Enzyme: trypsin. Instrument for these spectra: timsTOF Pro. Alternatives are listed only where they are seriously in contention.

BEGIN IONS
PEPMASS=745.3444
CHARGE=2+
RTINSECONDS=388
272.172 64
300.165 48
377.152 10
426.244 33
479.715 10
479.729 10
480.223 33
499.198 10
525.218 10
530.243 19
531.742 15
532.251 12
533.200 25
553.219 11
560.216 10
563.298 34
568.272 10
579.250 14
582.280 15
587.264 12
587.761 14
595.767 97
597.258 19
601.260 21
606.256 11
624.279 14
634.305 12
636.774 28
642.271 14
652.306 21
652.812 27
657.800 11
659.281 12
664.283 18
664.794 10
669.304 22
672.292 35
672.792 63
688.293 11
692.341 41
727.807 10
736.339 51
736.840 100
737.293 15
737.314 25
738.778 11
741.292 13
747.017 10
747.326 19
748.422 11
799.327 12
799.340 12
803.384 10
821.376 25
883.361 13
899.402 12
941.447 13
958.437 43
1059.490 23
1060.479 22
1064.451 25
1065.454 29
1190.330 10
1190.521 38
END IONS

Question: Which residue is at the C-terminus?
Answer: The residue is lysine (K).

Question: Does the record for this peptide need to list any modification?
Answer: No, nothing to report.

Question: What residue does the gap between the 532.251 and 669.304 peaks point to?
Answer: That is a gap of 137.053, so it matches histidine (H) (residue mass 137.059).

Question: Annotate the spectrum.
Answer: 426.24 -> y4; 563.30 -> y5; 692.34 -> y6; 821.38 -> y7; 958.44 -> y8; 479.73 -> y8^2; 1059.49 -> y9; 530.24 -> y9^2; 1190.52 -> y10; 595.77 -> y10^2; 652.31 -> y11^2; 300.17 -> b2; 532.25 -> b4; 669.30 -> b5; 1064.45 -> b8; 601.26 -> b9^2; 636.77 -> b10^2; 672.29 -> b11^2; 803.38 -> y7-H2O; 272.17 -> a2; 736.34 -> precursor-H2O^2; 736.84 -> precursor-NH3^2; 533.20 -> internal HEEH; 652.81 -> y11^2 iso1; 1065.45 -> b8 iso1

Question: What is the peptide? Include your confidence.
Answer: WIMTHEEHHAAK
Conf.: confident, 99%

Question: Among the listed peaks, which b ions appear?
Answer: b2, b4, b5, b8, b9, b10 and b11.

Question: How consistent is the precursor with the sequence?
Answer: From the calculated m/z, 745.3539, an error of -12.7 ppm follows.